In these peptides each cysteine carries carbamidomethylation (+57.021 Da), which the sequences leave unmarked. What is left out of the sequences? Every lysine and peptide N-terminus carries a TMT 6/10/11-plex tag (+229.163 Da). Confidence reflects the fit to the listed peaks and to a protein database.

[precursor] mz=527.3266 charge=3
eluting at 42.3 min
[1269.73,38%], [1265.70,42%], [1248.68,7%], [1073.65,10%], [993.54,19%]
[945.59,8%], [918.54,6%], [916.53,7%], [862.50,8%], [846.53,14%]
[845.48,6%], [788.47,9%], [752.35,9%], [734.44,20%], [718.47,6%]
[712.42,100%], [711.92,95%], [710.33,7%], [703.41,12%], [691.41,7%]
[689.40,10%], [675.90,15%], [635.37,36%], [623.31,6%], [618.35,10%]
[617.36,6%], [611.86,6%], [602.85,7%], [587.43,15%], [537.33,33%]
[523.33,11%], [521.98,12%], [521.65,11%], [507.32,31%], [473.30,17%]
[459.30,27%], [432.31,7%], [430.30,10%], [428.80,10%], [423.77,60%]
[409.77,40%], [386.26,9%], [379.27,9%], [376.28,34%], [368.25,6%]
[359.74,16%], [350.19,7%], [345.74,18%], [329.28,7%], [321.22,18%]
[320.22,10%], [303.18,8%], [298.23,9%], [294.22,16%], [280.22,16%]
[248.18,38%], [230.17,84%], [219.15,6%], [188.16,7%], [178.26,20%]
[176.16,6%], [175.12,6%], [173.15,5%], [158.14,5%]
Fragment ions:
| m/z | ion |
|---|---|
| 376.28 | y1 |
| 507.32 | y2 |
| 635.37 | y3 |
| 734.44 | y4 |
| 862.50 | y5 |
| 993.54 | y6 |
| 587.43 | b1 |
| 294.22 | b1^2+ |
| 718.47 | b2 |
| 359.74 | b2^2+ |
| 846.53 | b3 |
| 423.77 | b3^2+ |
| 945.59 | b4 |
| 473.30 | b4^2+ |
| 1073.65 | b5 |
| 537.33 | b5^2+ |
| 602.85 | b6^2+ |
| 617.36 | y3-H2O |
| 618.35 | y3-NH3 |
| 845.48 | y5-NH3 |
| 521.65 | precursor-NH3^3+ |
| 230.17 | cleaved tag |
| 521.98 | precursor-NH3^3+ M+1 |
Proposed peptide: KMQVQMK
Conf.: firm
Error: +1.4 ppm
Share of listed intensity explained: 41%
Cleavages seen: 6 of 6
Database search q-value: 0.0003
Neutral mass: 1578.958 Da
Order taken from the database: none

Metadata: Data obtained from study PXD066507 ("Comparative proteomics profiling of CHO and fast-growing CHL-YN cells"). Species: Cricetulus griseus. Peptides were generated by digestion with trypsin. Which instrument and fragmentation? Orbitrap Fusion Lumos and HCD.